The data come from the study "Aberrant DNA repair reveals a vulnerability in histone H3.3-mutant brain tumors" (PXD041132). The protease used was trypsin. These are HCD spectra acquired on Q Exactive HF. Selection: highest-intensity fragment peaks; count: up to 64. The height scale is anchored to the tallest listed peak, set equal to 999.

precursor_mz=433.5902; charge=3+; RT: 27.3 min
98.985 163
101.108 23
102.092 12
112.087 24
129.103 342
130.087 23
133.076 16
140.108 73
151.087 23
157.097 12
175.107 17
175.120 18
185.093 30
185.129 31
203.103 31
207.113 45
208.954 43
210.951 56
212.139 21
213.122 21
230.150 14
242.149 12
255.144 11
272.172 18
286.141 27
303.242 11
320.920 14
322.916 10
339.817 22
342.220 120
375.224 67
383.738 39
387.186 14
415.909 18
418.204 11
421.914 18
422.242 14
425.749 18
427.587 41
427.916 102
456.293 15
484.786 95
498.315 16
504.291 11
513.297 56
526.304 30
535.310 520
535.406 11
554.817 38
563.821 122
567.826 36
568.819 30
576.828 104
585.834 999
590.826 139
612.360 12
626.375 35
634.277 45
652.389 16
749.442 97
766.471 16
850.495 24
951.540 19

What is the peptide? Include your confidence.
KTTTTPGRK[+56.0262]PR
P(correct): 0.90
Alternative assignments: none

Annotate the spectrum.
175.12 → y1
272.17 → y2
456.29 → y3
766.47 → y6
383.74 → y6^2+
484.79 → y8^2+
535.31 → y9^2+
585.83 → y10^2+
230.15 → b2
422.24 → b8^2+
255.14 → y2-NH3
652.39 → y5-NH3
749.44 → y6-NH3
375.22 → y6-NH3^2+
850.50 → y7-NH3
425.75 → y7-NH3^2+
951.54 → y8-NH3
526.30 → y9-H2O^2+
576.83 → y10-H2O^2+
212.14 → b2-H2O
213.12 → b2-NH3
157.10 → b3-H2O^2+
101.11 → a1
427.59 → p-H2O^3+
427.92 → p-NH3^3+
175.11 → internal TT-CO
185.09 → internal TT-H2O
203.10 → internal TT
112.09 → imm. R-NH3

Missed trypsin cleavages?
2 in total, after K1 and R8.